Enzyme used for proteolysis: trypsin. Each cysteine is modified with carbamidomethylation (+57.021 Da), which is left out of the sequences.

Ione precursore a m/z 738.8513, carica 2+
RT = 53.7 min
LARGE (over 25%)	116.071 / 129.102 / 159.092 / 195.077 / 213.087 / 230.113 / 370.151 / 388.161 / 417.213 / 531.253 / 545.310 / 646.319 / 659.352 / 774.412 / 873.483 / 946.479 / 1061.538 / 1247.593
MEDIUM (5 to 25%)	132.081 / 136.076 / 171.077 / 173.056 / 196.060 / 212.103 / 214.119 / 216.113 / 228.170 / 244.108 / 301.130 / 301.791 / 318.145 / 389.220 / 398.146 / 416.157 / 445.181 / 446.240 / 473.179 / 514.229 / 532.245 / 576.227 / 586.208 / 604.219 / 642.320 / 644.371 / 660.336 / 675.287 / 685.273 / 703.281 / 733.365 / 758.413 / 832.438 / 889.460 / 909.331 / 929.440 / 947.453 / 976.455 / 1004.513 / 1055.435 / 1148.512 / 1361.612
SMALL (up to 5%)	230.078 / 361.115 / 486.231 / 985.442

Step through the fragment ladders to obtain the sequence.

Precursor: m/z 738.8513; charge: 2+; neutral mass: 1475.688 Da.

With water plus a proton (19.018) as the starting point, the y ladder from the C-terminus reads:
y1 116.071: +97.053 = P
y2 230.113: +114.042 = N
y ion 646.319: +416.206 = residues left unassigned
y ion 774.412: +128.093 = K
y ion 873.483: +99.071 = V
y ion 1004.513: +131.030 = M
y ion 1061.538: +57.025 = G
Difference between MH+ and the last y ion: 415.16 = residues left unassigned

The b series is read from the N-terminus and starts from a proton (1.007):
b2 173.056: +172.049 = a gap that fits D + G (order open)
b3 230.078: +57.022 = G
b4 416.157: +186.079 = W
b5 473.179: +57.022 = G
b6 604.219: +131.040 = M
b7 703.281: +99.062 = V
b ion 985.442: +282.161 = residues left unassigned
b ion 1148.512: +163.070 = Y
b ion 1247.593: +99.081 = V
MH+ less water exceeds the last b ion by 211.09, corresponding to a gap that fits N + P (order open)

Across the two ladders, b 985.442 to the complement of y 646.319: 154.06 = a gap that fits G + P (order open)

From these steps alone: <gap 172.049>GWGMVK<gap 154.06>YVNP.

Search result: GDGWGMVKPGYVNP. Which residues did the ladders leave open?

The gap of 172.049 is GD, calculated 172.048.
The gap of 154.06 is PG, calculated 154.074.
The peptide's calculated mass is 1475.687 Da.

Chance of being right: 0.99
Annotated peaks:
y_1	116.07
imm(Y)	136.08
imm(W)	159.09
b_2	173.06
y_2-H2O	212.10
y_2-NH3	213.09
VN internal	214.12
GW-CO internal	216.11
VK internal	228.17
b_3	230.08
y_2	230.11
GW internal	244.11
GWG internal	301.13
PGY internal	318.15
a_4	388.16
b_4-H2O	398.15
b_4	416.16
PGYV internal	417.21
a_5	445.18
KPGY internal	446.24
b_5	473.18
PGYVN internal	531.25
y_5-NH3	532.25
a_6	576.23
b_6-H2O	586.21
b_6	604.22
y_6	646.32
a_7	675.29
b_7-H2O	685.27
b_7	703.28
y_7	774.41
y_8	873.48
b_10	985.44
y_9	1004.51
y_10	1061.54
b_11	1148.51
b_12	1247.59
b_13	1361.61